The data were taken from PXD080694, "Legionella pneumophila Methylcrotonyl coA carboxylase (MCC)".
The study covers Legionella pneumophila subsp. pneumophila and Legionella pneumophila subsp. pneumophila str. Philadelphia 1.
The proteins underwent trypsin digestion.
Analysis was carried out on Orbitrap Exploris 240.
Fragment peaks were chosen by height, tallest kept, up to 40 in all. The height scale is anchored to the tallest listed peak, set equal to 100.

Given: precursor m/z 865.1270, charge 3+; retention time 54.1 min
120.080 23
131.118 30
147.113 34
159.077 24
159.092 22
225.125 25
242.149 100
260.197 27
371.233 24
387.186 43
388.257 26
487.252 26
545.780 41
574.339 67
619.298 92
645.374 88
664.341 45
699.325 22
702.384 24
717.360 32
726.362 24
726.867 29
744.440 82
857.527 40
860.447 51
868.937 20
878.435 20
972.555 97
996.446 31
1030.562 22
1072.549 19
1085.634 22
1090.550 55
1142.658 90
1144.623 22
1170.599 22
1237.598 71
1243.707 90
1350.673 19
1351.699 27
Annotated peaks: [(147.113, "y1 +K"), (260.197, "y2 +I"), (388.257, "y3 +Q"), (574.339, "y4 +W"), (645.374, "y5 +A"), (744.440, "y6 +V"), (857.527, "y7 +L"), (972.555, "y8 +D"), (1085.634, "y9 +L"), (1142.658, "y10 +G"), (1243.707, "y11 +T"), (242.149, "b2 +LQ"), (664.341, "b5 +VEH[+57.0215]"), (1090.550, "b9"), (545.780, "b9^2"), (1237.598, "b10 +M[+15.9949]"), (619.298, "b10^2"), (1350.673, "b11 +I"), (726.362, "b12^2 +T"), (868.937, "b15^2 +GLD"), (371.233, "y3-NH3"), (225.125, "b2-NH3"), (1072.549, "b9-H2O"), (717.360, "b12-H2O^2"), (159.077, "int. TG"), (387.186, "int. TGLD"), (159.092, "immonium W"), (726.867, "b12^2 M+1")]
Call: LQVEH[+57.0215]PVTEM[+15.9949]ITGLDLVAWQIK
Estimated probability: 50%
Alternative assignments: LQVE[+57.0215]HPVTEM[+15.9949]ITGLDLVAWQIK (prob. 20%)
The site of the modification is ambiguous.
Measured neutral mass: 2592.359 Da